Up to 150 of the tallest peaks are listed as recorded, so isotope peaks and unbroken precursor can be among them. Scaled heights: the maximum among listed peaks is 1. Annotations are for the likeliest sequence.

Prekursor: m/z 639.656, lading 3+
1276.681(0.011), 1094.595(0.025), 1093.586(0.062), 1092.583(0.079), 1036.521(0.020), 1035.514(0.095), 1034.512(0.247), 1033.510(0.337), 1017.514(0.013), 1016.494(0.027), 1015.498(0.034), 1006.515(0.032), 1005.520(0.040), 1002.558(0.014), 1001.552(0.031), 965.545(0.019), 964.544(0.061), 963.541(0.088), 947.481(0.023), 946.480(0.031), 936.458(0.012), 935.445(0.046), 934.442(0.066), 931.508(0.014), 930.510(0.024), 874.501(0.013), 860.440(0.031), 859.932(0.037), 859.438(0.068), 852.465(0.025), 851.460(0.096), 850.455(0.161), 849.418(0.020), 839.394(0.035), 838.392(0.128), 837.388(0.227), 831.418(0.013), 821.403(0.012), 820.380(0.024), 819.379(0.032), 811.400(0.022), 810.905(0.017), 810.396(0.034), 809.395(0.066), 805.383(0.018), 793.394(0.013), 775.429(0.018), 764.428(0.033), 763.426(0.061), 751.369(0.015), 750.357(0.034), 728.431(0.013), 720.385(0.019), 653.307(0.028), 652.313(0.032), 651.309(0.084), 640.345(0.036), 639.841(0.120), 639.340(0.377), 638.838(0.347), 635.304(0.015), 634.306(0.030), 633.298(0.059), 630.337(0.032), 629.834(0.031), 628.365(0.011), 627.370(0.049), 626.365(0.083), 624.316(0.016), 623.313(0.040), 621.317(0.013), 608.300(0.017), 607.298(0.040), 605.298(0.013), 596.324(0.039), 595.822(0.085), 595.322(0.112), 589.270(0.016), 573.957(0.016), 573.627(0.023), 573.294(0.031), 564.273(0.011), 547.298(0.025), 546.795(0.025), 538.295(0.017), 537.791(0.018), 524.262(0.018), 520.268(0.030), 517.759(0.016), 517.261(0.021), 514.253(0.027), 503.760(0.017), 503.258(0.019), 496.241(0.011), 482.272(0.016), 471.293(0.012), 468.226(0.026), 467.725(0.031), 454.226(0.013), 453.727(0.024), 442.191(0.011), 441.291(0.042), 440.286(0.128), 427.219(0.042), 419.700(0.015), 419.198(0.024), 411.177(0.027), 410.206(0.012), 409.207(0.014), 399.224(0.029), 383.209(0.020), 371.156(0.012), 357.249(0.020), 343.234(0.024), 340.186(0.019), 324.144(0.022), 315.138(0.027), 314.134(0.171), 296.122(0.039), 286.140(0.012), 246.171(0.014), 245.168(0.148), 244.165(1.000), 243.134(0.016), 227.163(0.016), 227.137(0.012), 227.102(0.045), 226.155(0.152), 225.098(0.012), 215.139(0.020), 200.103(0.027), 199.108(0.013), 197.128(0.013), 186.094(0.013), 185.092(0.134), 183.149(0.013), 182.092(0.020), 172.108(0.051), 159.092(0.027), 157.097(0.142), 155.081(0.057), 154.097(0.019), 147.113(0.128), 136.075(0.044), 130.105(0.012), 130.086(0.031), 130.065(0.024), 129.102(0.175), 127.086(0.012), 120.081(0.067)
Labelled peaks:
y1 +K	147.113
y3 +PL	357.249
y4 +N	471.293
y6 +EK	728.431
y8 +AM	930.510
y9 +A	1001.552
y11 +FQ	1276.681
y16 2+	859.438
y16 3+	573.294
b2 +QA	200.103
y1-H2O	129.102
y1-NH3	130.086
y11-H2O 2+	629.834
y11-NH3 2+	630.337
b2-H2O	182.092
a2	172.108
Imm-F	120.081
y1-H2O isotope	130.105
y16 3+ isotope	573.627
y16 3+ 2nd isotope	573.957
y16 2+ isotope	859.932
y16 2+ 2nd isotope	860.440
y8 isotope	931.508
y9 isotope	1002.558
Peptide call: QAPGSEAFQAAMEKNPLK
Reliability: 0.75
Alternatives: QAPGSEAFQAAMEKNLPK - 0.10
Two adjacent residues could be the other way round.

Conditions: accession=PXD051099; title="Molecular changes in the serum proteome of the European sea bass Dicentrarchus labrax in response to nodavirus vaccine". The biological source of the sample is Dicentrarchus labrax. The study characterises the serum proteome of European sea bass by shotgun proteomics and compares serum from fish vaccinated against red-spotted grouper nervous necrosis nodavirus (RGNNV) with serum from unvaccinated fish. Sample conditions: material: blood serum. The protease here was trypsin. The instrument in this experiment was Orbitrap Exploris 480.